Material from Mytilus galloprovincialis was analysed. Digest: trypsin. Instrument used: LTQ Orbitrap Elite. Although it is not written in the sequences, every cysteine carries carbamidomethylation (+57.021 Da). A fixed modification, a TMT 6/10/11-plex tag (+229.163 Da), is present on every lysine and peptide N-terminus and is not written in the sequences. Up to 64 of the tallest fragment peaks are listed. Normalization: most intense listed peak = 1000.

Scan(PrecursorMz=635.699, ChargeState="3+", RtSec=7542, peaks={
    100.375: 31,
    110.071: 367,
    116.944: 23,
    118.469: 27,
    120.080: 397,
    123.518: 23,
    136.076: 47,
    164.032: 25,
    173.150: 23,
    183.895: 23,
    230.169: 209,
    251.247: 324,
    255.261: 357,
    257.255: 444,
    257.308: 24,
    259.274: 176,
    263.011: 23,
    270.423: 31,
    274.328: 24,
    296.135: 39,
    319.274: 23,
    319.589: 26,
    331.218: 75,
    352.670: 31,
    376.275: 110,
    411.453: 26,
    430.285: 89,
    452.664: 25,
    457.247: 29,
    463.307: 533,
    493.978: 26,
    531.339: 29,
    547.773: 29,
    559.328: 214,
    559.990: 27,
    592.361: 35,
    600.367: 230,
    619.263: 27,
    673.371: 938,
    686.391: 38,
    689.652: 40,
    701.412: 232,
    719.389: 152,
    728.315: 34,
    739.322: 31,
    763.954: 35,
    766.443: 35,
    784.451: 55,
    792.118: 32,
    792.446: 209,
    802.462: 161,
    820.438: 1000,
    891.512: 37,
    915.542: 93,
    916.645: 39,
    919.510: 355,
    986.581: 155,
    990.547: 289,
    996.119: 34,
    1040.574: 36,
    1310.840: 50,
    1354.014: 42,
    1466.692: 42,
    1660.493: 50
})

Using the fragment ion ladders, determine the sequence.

The precursor at m/z 635.699 with charge 3+ has a neutral mass of 1904.075 Da.

We read the y series from the C-terminus, starting from water plus a proton (19.018):
y1 376.275: +357.257 = K(+229.16)
y2 463.307: +87.032 = S
y3 600.367: +137.060 = H
y4 701.412: +101.045 = T
y5 802.462: +101.050 = T
y6 915.542: +113.080 = L/I
y7 986.581: +71.039 = A
End of the y ladder to MH+: 918.50 = an unresolved gap

In the b series, reading runs from the N-terminus and begins at a proton (1.007):
b1 331.218: +330.211 = T with the terminal +229.16
b2 430.285: +99.067 = V
b3 559.328: +129.043 = E
b4 673.371: +114.043 = N
b5 820.438: +147.067 = F
b6 919.510: +99.072 = V
b7 990.547: +71.037 = A

Result: TVENFVALTTHSK, 1904.077 Da (calculated). The ladders do not distinguish L from I.

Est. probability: 99%
Marked peaks: 820.438 is b5, 673.371 is b4, 463.307 is y2, 120.080 is imm F, 110.071 is imm H, 919.510 is b6, 990.547 is b7, 701.412 is y4, 600.367 is y3, 559.328 is b3, 792.446 is a5, 230.169 is whole tag, 802.462 is y5, 986.581 is y7, 376.275 is y1, 915.542 is y6, 430.285 is b2, 331.218 is b1, 784.451 is y5-H2O, 891.512 is a6, 531.339 is a3